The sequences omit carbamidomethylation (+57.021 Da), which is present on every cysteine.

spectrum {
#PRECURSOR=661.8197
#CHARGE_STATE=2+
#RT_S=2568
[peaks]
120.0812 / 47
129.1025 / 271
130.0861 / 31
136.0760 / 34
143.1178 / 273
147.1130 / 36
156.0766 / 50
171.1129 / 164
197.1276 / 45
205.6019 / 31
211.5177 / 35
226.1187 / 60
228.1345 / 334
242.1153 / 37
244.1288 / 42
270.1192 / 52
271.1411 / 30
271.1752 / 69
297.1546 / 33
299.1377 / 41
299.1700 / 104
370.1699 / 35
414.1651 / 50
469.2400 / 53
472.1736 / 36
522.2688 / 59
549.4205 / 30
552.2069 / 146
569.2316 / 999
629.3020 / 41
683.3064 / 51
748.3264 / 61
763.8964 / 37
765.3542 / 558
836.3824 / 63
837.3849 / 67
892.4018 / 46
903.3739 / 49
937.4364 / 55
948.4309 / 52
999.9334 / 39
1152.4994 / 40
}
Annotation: 569.23 y5+, 765.35 y7+, 228.13 b3+, 143.12 a2+, 171.11 b2+, 552.21 y5-NH3+, 299.17 b4+, 271.18 a4+, 837.38 y8+ isotope, 836.38 y8+, 748.33 y7-NH3+, 937.44 y9+, 469.24 b6-H2O+, 270.12 y2+, 156.08 y1+, 197.13 internal-PV, 472.17 y4+
Peptide candidates:
#1 AVGASTAPVPSDNH, near certain, 99%
Theoretical neutral mass: 1321.6262 Da; Bond coverage: 10 of 13; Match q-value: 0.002; Protein match: Apolipoprotein E (APOE, Q28502); Taxon: Macaca mulatta; Stretches of unproven order: A1-V2, P8-V9, S11-D12

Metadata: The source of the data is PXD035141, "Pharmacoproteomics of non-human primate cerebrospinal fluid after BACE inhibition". Sample organism: Macaca mulatta. Conditions of this sample: material: cerebrospinal fluid. The enzyme used for digestion was trypsin. Run on Q Exactive, fragmented with HCD.